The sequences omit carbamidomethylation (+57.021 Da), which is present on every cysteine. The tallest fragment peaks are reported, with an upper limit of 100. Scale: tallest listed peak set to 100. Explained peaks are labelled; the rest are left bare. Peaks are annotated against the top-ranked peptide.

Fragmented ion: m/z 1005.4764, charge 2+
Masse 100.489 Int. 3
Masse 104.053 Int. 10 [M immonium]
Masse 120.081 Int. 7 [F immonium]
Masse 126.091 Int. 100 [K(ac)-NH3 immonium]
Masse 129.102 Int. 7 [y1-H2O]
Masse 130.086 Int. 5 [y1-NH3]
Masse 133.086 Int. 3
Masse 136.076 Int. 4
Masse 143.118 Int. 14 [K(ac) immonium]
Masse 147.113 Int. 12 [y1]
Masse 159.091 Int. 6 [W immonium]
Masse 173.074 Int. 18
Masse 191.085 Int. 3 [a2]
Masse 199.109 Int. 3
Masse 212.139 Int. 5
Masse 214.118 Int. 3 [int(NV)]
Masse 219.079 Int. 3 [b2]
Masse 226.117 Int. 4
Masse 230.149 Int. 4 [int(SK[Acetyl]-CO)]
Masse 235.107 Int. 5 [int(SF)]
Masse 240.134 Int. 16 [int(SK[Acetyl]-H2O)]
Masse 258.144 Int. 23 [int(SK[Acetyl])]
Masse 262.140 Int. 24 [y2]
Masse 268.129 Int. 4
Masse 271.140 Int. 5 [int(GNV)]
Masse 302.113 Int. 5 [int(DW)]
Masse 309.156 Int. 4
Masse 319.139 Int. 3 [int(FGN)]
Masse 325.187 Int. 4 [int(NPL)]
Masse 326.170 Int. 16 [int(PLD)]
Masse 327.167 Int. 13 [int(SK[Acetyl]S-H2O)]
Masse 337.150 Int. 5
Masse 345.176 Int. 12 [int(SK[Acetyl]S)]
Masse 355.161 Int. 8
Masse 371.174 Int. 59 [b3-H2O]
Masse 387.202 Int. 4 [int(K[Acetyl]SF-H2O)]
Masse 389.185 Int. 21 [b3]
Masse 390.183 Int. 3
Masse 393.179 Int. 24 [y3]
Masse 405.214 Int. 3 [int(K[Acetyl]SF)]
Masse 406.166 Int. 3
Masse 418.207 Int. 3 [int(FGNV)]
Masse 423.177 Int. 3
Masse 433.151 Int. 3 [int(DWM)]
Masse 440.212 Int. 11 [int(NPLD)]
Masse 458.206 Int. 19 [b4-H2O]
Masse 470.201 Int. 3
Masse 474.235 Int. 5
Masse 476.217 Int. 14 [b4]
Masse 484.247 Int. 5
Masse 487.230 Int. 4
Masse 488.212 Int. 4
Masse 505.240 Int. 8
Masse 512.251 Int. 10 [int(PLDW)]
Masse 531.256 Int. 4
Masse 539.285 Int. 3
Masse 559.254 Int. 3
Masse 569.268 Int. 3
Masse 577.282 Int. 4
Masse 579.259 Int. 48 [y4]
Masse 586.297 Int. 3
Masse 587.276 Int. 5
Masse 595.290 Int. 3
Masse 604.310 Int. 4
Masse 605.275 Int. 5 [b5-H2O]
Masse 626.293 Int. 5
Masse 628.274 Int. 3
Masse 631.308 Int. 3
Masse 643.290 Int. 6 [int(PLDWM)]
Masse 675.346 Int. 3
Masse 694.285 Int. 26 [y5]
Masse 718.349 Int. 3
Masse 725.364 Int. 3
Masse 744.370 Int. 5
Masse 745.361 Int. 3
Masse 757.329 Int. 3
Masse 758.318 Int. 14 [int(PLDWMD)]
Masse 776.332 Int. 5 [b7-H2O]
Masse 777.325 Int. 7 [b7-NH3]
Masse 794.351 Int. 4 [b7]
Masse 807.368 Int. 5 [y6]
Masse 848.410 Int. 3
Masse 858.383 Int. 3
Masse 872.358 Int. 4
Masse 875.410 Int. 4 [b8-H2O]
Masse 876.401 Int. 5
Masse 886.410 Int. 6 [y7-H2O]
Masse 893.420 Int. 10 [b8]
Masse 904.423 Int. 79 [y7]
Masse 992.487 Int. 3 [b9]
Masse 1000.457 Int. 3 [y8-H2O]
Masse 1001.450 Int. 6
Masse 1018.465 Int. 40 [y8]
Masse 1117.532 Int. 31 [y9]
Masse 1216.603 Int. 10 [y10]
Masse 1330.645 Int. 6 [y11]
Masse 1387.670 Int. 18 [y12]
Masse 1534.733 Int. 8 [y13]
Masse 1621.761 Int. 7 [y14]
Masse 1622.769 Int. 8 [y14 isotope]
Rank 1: MSK[Acetyl]SFGNVVNPLDWMDK
Confidence: very high, 99%
Close rivals: n/a
Modified residues: acetylation on K3 | Formula: C89H136N22O27S2 | Calculated monoisotopic mass: 2008.9387 Da | Backbone bonds with an ion: 15 of 16 | Taxon: Streptomyces coelicolor | Residues whose order the peaks leave open: M1-S2

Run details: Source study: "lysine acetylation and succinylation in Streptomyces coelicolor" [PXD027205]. Material from Streptomyces coelicolor was analysed. Conditions of this sample: strain: M145; material: mycelium cells; medium: TSB with 50 mM glucose; time: log phase, 2 days. Cleaved with trypsin. Mass spectrometer Q Exactive HF-X, fragmentation HCD.